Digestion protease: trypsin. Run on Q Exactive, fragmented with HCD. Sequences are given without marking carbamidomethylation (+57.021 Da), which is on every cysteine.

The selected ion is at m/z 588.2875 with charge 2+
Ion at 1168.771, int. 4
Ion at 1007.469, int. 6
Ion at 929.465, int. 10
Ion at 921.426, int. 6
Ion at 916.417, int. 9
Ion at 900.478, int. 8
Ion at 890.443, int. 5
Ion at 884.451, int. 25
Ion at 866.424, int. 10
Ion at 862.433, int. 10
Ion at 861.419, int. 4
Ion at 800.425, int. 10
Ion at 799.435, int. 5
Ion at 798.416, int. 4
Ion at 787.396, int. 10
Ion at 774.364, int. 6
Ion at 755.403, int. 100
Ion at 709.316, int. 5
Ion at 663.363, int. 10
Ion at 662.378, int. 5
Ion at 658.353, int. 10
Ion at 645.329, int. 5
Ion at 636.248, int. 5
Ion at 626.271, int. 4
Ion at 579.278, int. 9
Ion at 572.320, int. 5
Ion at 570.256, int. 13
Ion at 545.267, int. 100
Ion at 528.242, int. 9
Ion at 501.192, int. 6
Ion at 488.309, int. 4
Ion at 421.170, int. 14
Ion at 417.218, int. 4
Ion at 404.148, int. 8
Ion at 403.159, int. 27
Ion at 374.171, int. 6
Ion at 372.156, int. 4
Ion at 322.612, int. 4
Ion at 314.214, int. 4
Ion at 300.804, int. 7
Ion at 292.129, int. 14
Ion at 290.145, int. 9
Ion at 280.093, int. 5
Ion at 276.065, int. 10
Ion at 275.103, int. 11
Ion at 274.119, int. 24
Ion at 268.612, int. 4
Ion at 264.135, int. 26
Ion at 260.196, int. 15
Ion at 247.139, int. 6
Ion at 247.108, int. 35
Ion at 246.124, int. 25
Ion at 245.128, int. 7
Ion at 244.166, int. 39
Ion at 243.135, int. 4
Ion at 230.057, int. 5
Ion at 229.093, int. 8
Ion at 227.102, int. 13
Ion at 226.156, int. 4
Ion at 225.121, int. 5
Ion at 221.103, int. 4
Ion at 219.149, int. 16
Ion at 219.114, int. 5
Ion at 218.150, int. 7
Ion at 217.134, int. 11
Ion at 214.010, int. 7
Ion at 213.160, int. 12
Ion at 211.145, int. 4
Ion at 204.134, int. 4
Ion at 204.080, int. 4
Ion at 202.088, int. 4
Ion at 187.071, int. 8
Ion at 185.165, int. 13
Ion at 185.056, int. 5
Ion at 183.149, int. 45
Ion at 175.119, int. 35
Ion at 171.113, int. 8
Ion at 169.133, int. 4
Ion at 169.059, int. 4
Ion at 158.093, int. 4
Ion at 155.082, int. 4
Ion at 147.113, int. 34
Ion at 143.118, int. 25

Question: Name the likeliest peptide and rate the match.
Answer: QYEPIPGSER
Match probability: 99%
Alternatives: -

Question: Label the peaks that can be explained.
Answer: int(PG) (155.08), y1-NH3 (158.09), y1 (175.12), int(PI-CO) (183.15), int(PI) (211.15), int(EP) (227.10), a2 (264.14), b2-H2O (274.12), b2-NH3 (275.10), b2 (292.13), y3-NH3 (374.17), b3-H2O (403.16), b3-NH3 (404.15), b3 (421.17), b4-NH3 (501.19), y5-NH3 (528.24), y5 (545.27), prec-H2O++ (579.28), y6 (658.35), y7 (755.40), y8 (884.45)

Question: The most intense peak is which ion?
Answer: The peak at m/z 755.403 is y7: the last 7 residues (PIPGSER), charge 1+.

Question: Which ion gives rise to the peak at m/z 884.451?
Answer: Ion y8 is the peak at m/z 884.451: the last 8 residues (EPIPGSER), charge 1+.